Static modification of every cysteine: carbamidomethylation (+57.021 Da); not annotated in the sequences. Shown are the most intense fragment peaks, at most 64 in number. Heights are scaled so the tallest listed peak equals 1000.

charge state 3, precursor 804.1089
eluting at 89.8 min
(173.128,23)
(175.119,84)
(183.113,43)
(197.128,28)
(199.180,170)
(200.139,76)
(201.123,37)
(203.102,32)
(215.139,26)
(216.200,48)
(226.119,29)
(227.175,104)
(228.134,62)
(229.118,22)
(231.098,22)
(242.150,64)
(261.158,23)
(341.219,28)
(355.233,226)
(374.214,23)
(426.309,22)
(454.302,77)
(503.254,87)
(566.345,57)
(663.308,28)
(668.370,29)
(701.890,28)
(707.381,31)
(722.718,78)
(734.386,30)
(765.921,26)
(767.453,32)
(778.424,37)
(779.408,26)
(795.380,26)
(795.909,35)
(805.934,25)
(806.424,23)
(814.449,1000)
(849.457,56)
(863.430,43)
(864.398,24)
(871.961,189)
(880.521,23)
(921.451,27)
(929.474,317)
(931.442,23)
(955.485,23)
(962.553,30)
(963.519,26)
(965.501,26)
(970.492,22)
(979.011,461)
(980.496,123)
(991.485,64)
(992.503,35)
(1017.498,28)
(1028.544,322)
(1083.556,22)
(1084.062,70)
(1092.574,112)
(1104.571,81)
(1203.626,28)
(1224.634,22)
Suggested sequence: LLQVVDDPQALAIFLRDEQAR (99%)
Mods: none; Theoretical neutral mass: 2409.3016 Da; Precursor mass error: +1.4 ppm; Explained intensity: 72%; Protein: Glutamate-rich WD repeat-containing protein 1 (Grwd1, Q810D6); Residues: 183-203; Taxon: Mus musculus; Neutral mass: 2409.305 Da; Stretches of unproven order: A10-D17, Q19-A20
Matched peaks:
175.119: y1
199.180: a2
200.139: internal-QV-CO
226.119: internal-PQ
227.175: b2
228.134: internal-QV
242.150: internal-LQ
261.158: internal-IF
341.219: internal-LQV
355.233: b3
374.214: y3
426.309: a4
454.302: b4
503.254: y4
701.890: y12²⁺
765.921: y13²⁺
805.934: y14-NH3²⁺
814.449: y14²⁺
871.961: y15²⁺
929.474: y16²⁺
970.492: y17-NH3²⁺
979.011: y17²⁺
1028.544: y18²⁺
1084.062: y19-NH3²⁺
1092.574: y19²⁺

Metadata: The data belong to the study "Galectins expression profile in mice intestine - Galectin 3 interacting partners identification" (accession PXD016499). The sample originates from Mus musculus. The sample: strain: C57BL/6; material: jejunum enterocytes. Protease: trypsin. The data were collected using HCD fragmentation.